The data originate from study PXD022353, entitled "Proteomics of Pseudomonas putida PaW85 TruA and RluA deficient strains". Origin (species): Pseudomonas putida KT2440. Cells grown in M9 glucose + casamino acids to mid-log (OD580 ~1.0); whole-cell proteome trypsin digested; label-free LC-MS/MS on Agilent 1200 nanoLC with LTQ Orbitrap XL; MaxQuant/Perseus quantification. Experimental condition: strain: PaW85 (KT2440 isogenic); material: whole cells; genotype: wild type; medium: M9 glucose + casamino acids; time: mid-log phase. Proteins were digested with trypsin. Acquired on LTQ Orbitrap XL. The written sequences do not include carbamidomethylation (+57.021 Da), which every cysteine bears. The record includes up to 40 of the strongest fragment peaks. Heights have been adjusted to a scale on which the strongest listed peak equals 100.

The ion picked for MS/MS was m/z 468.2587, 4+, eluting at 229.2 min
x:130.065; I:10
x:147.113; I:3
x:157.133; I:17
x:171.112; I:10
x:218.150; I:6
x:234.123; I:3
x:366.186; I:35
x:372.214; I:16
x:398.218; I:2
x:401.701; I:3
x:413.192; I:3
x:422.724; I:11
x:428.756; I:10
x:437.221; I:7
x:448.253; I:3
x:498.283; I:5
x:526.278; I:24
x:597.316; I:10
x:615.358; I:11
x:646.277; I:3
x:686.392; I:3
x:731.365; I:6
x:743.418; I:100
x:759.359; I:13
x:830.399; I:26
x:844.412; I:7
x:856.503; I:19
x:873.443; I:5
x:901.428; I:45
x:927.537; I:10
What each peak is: y1 +K (147.11), y2 +A (218.15), y5 +FHL (615.36), y6 +A (686.39), y7 +G (743.42), y7 2+ (372.21), y8 +L (856.50), y8 2+ (428.76), y9 +A (927.54), b2 +LG (171.11), b6 (759.36), a6 (731.37), internal FHL (398.22), internal GAFH (413.19)
Candidate: LGMDRWLAALGAFHLAK
Probability: 99%
Molecular formula: C87H136N24O20S
Monoisotopic mass: 1869.0083 Da
Matched intensity: 50%
Backbone bonds with an ion: 9 of 16
Species: Pseudomonas putida
Measured neutral mass: 1869.006 Da